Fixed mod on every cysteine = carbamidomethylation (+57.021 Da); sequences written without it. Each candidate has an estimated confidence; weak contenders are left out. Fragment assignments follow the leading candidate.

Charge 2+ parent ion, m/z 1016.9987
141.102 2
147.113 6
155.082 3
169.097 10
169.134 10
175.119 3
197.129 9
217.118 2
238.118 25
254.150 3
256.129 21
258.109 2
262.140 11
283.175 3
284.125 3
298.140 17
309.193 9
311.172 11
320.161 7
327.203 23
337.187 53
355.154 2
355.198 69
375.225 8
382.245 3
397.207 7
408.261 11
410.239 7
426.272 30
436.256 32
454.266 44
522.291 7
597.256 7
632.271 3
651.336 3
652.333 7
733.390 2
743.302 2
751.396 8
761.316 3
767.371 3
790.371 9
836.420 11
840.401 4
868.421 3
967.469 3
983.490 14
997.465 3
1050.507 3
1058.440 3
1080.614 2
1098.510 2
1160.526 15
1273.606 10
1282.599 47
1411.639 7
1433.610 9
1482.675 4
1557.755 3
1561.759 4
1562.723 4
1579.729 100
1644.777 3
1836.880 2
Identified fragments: 1579.729 = y14, 355.198 = b4, 337.187 = b4-H2O, 1282.599 = y11, 454.266 = b5, 436.256 = b5-H2O, 426.272 = a5, 238.118 = internal-PGT-H2O, 327.203 = a4, 256.129 = internal-PGT, 298.140 = internal-PAE, 983.490 = y8, 836.420 = y7, 262.140 = y2, 169.097 = internal-PA, 169.134 = a2, 790.371 = y14^2, 197.129 = b2, 751.396 = b8, 375.225 = y3, 1411.639 = y12, 397.207 = internal-VPAE, 522.291 = y4, 597.256 = internal-PAEPSD, 147.113 = y1, 1482.675 = y13, 254.150 = b3, 967.469 = y18^2, 651.336 = y5, 632.271 = internal-PSDFGQ, 155.082 = internal-PG, 1050.507 = b11, 1836.880 = y17, 1098.510 = y9, 733.390 = b8-H2O, 141.102 = internal-PA-CO, 258.109 = internal-QE
Hits:
1. VPGTVPAEPSDFGQEFLDK (0.99)
Molecular formula: C92H137N21O31
Mass error: +1.9 ppm
Protein match: Gamma-glutamyl phosphate reductase (proA, A1BAM3)
Protein's organism: Paracoccus denitrificans
Observed mass: 2031.983 Da

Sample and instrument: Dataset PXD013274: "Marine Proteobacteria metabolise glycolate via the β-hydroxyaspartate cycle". Sample organism: Paracoccus denitrificans PD1222. Experimental condition: strain: PD1222; material: cells; time: mid-exponential phase; extract: SDS lysate, tryptic peptides (SP3). The peptides come from proteins digested with trypsin. Measured on Q Exactive.